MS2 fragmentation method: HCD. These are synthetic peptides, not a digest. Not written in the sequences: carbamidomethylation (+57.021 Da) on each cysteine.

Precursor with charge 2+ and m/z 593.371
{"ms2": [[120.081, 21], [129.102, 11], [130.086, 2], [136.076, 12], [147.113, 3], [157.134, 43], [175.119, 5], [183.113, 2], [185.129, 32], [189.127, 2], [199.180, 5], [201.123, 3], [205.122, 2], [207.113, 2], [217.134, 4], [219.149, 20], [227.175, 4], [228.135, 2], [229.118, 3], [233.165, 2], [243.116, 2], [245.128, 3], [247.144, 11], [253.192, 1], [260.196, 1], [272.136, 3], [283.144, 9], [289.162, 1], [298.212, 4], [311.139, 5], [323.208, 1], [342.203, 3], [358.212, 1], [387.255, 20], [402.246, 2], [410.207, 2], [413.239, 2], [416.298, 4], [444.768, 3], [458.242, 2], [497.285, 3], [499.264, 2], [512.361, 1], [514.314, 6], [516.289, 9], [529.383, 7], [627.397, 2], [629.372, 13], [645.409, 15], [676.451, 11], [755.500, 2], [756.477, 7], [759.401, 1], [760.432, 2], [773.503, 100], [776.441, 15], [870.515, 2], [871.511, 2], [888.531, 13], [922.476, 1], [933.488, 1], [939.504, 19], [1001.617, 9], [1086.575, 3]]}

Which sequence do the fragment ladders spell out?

With a charge of 2+, the precursor at m/z 593.371 amounts to 1184.727 Da as a neutral molecule.

Take water plus a proton (19.018) as the start and read the y series from the C-terminus:
y1 147.113: +128.095 = K
y2 260.196: +113.083 = L/I
y3 416.298: +156.102 = R
y4 529.383: +113.085 = L/I
y5 676.451: +147.068 = F
y6 773.503: +97.052 = P
y7 888.531: +115.028 = D
y8 1001.617: +113.086 = L/I
The last y ion falls 184.12 short of MH+, which corresponds to possibly A + L/I (order not shown)

b ions in order from the N-terminus, measured from a proton (1.007):
b2 185.129: +184.122 = possibly A + L/I (order not shown)
b3 298.212: +113.083 = L/I
b4 413.239: +115.027 = D

What the steps support is [184.122 Da]LDPFLRLK; they leave the rest open. I and L are not distinguished.

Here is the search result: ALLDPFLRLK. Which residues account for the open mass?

Gap 184.122 -> AL (184.121)
The peptide's calculated mass is 1184.728 Da.

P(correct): 99%
Assignments: 120.081 -> F immonium | 129.102 -> y1-H2O | 130.086 -> y1-NH3 | 147.113 -> y1 | 157.134 -> a2 | 185.129 -> b2 | 199.180 -> int. LL-CO | 201.123 -> int. LD-CO | 217.134 -> int. PF-CO | 227.175 -> int. LL | 229.118 -> int. LD | 245.128 -> int. PF | 260.196 -> y2 | 298.212 -> b3 | 342.203 -> int. LLD | 358.212 -> int. PFL | 387.255 -> y6++ | 413.239 -> b4 | 416.298 -> y3 | 444.768 -> y7++ | 512.361 -> y4-NH3 | 514.314 -> int. PFLR | 529.383 -> y4 | 627.397 -> int. PFLRL | 676.451 -> y5 | 756.477 -> y6-NH3 | 773.503 -> y6 | 870.515 -> y7-H2O | 871.511 -> y7-NH3 | 888.531 -> y7 | 1001.617 -> y8